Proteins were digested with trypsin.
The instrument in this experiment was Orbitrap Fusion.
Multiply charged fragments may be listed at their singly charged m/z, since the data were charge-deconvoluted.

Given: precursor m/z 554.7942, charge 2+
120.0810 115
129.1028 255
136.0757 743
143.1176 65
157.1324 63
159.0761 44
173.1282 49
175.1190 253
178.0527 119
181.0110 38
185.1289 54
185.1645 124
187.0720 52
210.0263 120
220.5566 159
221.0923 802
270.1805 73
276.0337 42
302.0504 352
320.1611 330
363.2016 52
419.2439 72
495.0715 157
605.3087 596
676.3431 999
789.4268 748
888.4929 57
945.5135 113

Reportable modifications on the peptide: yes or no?
Nope.

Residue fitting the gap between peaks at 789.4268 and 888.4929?
Here the gap is 99.0661, a match for valine (V) with its residue mass of 99.0684.

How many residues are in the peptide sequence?
10 residues.

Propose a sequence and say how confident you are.
YGVIAGEMIR - 99%

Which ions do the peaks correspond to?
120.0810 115 ?
129.1028 255 ?
136.0757 743 imm Y
143.1176 65 ?
157.1324 63 int(IA-CO)
159.0761 44 int(GE-CO)
173.1282 49 ?
175.1190 253 y1
178.0527 119 ?
181.0110 38 ?
185.1289 54 int(IA)
185.1645 124 ?
187.0720 52 int(GE)
210.0263 120 ?
220.5566 159 ?
221.0923 802 b2
270.1805 73 int(GVI)
276.0337 42 ?
302.0504 352 ?
320.1611 330 b3
363.2016 52 ?
419.2439 72 y3
495.0715 157 ?
605.3087 596 y5
676.3431 999 y6
789.4268 748 y7
888.4929 57 y8
945.5135 113 y9

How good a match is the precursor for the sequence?
A theoretical m/z of 554.7946 puts the error at -0.7 ppm.